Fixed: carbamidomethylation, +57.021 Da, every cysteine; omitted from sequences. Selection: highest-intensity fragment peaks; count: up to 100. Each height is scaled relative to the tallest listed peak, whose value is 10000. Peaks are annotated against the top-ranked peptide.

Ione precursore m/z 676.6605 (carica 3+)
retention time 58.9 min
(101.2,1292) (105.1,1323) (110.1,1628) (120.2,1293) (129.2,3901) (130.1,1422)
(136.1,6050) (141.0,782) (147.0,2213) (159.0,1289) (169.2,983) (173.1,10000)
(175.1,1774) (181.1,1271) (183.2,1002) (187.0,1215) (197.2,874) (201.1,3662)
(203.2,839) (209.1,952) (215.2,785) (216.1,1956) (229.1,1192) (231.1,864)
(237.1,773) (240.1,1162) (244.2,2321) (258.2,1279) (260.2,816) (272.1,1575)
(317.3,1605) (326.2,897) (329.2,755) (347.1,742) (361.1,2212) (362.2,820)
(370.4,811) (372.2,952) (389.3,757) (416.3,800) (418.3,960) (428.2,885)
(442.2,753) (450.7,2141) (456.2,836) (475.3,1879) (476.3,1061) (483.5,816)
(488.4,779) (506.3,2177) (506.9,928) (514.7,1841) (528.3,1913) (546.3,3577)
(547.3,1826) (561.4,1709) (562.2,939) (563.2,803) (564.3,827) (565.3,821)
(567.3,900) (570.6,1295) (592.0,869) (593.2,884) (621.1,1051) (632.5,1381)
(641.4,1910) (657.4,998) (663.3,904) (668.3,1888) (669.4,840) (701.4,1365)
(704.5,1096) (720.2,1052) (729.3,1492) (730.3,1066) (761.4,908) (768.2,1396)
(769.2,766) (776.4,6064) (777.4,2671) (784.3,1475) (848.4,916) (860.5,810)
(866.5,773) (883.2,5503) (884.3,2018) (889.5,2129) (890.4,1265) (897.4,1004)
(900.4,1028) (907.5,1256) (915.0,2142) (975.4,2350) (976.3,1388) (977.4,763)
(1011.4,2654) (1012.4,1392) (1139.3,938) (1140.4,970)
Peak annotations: y1 +K = 147.0 | y2 +L = 260.2 | y3 +G = 317.3 | y4 +T = 418.3 | y5 +G = 475.3 | y6 +A = 546.3 | y8 +TE = 776.4 | y9 +L = 889.5 | y13++ = 704.5 | b5 = 621.1 | b7 +FD = 883.2 | b7++ = 442.2 | b8 +Q = 1011.4 | b8++ = 506.3 | y1-H2O = 129.2 | y6-H2O = 528.3 | b7-NH3 = 866.5 | F immonium = 120.2 | Y immonium = 136.1 | b7 isotope = 884.3 | y9 isotope = 890.4 | b8 isotope = 1012.4
Interpretation: YGDREFDQQLTEAGTGLK 99%
Mods: none; Formula: C87H134N24O32; Monoisotopic mass: 2026.9596 Da; Precursor mass error: +0.0 ppm; Matched intensity: 33%; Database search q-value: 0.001; Neutral mass: 2026.960 Da

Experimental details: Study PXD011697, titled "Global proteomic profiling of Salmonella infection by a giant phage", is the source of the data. Taxon: Salmonella phage SPN3US. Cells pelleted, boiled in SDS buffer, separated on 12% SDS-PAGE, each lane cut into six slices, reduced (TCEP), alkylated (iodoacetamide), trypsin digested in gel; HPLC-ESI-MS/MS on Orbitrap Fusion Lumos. Cleavage enzyme: trypsin. Mass spectrometer: Orbitrap Fusion Lumos. Fragment m/z values are accurate only to about 0.5.